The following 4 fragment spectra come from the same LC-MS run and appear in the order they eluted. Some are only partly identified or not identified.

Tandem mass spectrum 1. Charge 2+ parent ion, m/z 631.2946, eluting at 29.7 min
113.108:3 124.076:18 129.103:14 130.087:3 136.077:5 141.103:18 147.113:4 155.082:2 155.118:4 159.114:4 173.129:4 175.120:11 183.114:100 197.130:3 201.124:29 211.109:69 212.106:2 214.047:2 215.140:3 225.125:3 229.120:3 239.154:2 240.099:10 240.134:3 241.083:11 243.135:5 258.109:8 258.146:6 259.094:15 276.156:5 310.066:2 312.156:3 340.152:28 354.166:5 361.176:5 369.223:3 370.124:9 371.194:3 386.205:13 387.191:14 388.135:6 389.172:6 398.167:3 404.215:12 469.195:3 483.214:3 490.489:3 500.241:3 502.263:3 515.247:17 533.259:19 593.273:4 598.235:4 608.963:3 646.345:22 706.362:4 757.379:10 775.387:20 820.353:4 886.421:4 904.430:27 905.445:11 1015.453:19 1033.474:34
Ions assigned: y1+ at 147.113, y2+ at 276.156, y3+ at 404.215, y4+ at 533.259, y5+ at 646.345, y6+ at 775.387, y7+ at 904.430, y8+ at 1033.474, b2+ at 229.120, y1-H2O+ at 129.103, y1-NH3+ at 130.087, y2-H2O+ at 258.146, y3-H2O+ at 386.205, y3-NH3+ at 387.191, y4-H2O+ at 515.247, y6-H2O+ at 757.379, y7-H2O+ at 886.421, y8-H2O+ at 1015.453, b2-H2O+ at 211.109, b3-H2O+ at 340.152, b4-H2O+ at 469.195, b5-H2O+ at 598.235, a2+ at 201.124, internal EI-CO at 215.140, internal EI-H2O at 225.125, internal EQ-H2O at 240.099, internal EE-H2O at 241.083, internal EI at 243.135, internal EQ at 258.109, internal EE at 259.094, internal EEE-H2O at 370.124, internal IEQ at 371.194, internal EEE at 388.135, internal EIEQ at 500.241
Interpretation: [Acetyl]-SVEEEIEQEK
Chance of being right: 0.99
Precursor mass error: +2.0 ppm
Taxon: Homo sapiens
Residues whose order the peaks leave open: S1-V2

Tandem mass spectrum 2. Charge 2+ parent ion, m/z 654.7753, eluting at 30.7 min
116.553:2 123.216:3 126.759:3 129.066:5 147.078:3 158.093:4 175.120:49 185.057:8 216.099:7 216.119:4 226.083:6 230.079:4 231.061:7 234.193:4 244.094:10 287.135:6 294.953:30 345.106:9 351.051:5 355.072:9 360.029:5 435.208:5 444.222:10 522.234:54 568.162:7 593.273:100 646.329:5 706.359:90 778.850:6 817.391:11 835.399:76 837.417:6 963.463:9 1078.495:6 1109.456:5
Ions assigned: y1+ at 175.120, y3+ at 435.208, y4+ at 522.234, y5+ at 593.273, y6+ at 706.359, y7+ at 835.399, y8+ at 963.463, y9+ at 1078.495, b2+ at 231.061, y1-NH3+ at 158.093, y2-NH3+ at 287.135, y7-H2O+ at 817.391, internal N[Deamidated]Q-CO at 216.099, internal N[Deamidated]Q at 244.094
Interpretation: DDN[Deamidated]QEIASMER
Chance of being right: 0.65
Could also be: DDNQ[Deamidated]EIASMER 0.35
Taxon: Homo sapiens

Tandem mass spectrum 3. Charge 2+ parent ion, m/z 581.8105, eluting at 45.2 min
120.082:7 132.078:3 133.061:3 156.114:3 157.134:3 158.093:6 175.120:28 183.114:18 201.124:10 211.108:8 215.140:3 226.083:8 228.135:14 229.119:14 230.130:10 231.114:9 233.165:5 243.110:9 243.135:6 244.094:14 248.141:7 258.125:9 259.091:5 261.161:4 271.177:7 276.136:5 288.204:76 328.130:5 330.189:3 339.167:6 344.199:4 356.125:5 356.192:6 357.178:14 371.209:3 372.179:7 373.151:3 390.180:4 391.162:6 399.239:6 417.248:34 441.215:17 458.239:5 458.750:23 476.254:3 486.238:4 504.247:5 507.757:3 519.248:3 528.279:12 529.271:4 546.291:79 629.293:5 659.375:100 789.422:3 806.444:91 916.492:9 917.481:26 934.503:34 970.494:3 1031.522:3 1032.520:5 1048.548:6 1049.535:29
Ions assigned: y1+ at 175.120, y2+ at 288.204, y3+ at 417.248, y4+ at 546.291, y5+ at 659.375, y5++ at 330.189, y6+ at 806.444, y7+ at 934.503, y8+ at 1049.535, b2+ at 229.119, b3+ at 357.178, b4+ at 504.247, y1-NH3+ at 158.093, y2-NH3+ at 271.177, y3-H2O+ at 399.239, y4-H2O+ at 528.279, y6-NH3+ at 789.422, y7-H2O+ at 916.492, y7-NH3+ at 917.481, y7-H2O++ at 458.750, y8-H2O+ at 1031.522, b2-H2O+ at 211.108, b3-H2O+ at 339.167, b4-H2O+ at 486.238, b8-H2O+ at 970.494, a2+ at 201.124, a4+ at 476.254, internal IE-CO at 215.140, internal FI-CO at 233.165, internal IE at 243.135, internal N[Deamidated]Q at 244.094, internal QF-CO at 248.141, internal FI at 261.161, internal QF at 276.136, internal IEE at 372.179, internal N[Deamidated]QF at 391.162, internal FIEE at 519.248, Imm-F at 120.082
Interpretation: IN[Deamidated]QFIEEIR
Chance of being right: 0.99
Precursor mass error: +3.0 ppm
Taxon: Homo sapiens
Residues whose order the peaks leave open: none

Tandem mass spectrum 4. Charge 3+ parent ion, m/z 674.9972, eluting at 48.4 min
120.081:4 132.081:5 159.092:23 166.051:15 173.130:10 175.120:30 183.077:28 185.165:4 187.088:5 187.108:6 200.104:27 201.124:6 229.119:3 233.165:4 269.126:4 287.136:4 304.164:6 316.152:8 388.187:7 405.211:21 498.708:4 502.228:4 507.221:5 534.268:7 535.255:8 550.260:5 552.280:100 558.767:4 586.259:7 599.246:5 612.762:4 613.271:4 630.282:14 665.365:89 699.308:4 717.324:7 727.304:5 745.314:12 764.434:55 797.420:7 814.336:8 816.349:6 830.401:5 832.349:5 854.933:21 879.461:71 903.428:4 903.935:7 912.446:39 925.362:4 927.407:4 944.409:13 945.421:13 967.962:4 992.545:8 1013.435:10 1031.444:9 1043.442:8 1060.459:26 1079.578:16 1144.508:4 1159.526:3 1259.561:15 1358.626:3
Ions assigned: y1+ at 175.120, y2+ at 304.164, y3+ at 405.211, y4+ at 552.280, y5+ at 665.365, y6+ at 764.434, y7+ at 879.461, y8+ at 992.545, y9+ at 1079.578, y13++ at 797.420, y14++ at 854.933, y15++ at 912.446, b2+ at 200.104, b5+ at 586.259, b7+ at 816.349, b8+ at 944.409, b9+ at 1031.444, b11+ at 1259.561, b11++ at 630.282, b12+ at 1358.626, y3-NH3+ at 388.187, y4-H2O+ at 534.268, y4-NH3+ at 535.255, y15-NH3++ at 903.935, y16-NH3++ at 967.962, b2-NH3+ at 183.077, b9-H2O+ at 1013.435, b9-H2O++ at 507.221, a3+ at 287.136, internal SL-CO at 173.130, internal SL at 201.124, internal LD at 229.119, internal SLD at 316.152, internal DRET at 502.228, Imm-F at 120.081
Interpretation: AQN[Deamidated]DRETQSLDVIFTER
Chance of being right: 0.99
Precursor mass error: +2.2 ppm
Taxon: Homo sapiens
Residues whose order the peaks leave open: A1-Q2, E6-T7

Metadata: The sample comes from Homo sapiens. The proteins had been digested by trypsin. Fragment ions were generated by HCD.